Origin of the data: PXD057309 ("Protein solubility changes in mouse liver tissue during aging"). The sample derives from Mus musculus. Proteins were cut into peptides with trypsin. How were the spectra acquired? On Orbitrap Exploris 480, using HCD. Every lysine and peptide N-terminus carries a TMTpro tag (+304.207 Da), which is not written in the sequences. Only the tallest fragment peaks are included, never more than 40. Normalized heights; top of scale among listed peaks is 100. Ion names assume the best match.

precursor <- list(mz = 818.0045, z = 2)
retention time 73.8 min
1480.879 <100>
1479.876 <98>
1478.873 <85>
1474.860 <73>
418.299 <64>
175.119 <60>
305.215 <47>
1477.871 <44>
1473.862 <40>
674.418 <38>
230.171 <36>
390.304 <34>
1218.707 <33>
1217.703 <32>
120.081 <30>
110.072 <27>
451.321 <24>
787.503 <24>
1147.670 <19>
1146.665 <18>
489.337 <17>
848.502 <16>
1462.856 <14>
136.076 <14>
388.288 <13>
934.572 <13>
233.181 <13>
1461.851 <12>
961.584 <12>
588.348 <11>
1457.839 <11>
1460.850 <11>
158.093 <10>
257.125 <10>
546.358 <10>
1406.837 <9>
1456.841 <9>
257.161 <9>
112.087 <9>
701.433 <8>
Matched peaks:
y1: 175.119
y6: 588.348
y7: 701.433
y8: 848.502
y9: 961.584
y11: 1146.665
y12: 1217.703
b1: 418.299
b2: 489.337
b3: 546.358
b4: 674.418
b5: 787.503
b6: 934.572
y1-NH3: 158.093
y2-NH3: 257.161
a1: 390.304
int AGQ: 257.125
imm(R-NH3): 112.087
imm(F): 120.081
whole tag: 305.215
y11 13C: 1147.670
y12 13C: 1218.707
Possible peptides:
#1 LAGQIFLGGSIVR (99%)
PTMs: only the fixed ones; Chemical formula: C69[13C]7H128N18[15N]2O19; Monoisotopic mass: 1633.9840 Da; Precursor error: +6.4 ppm; Bond coverage: 8 of 12; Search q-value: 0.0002; Protein match: Methanethiol oxidase (Selenbp1, P17563); Protein positions: 345-357; Organism: Mus musculus; Precursor neutral mass: 1633.994 Da; Order not fixed by the main ion series: G8-V12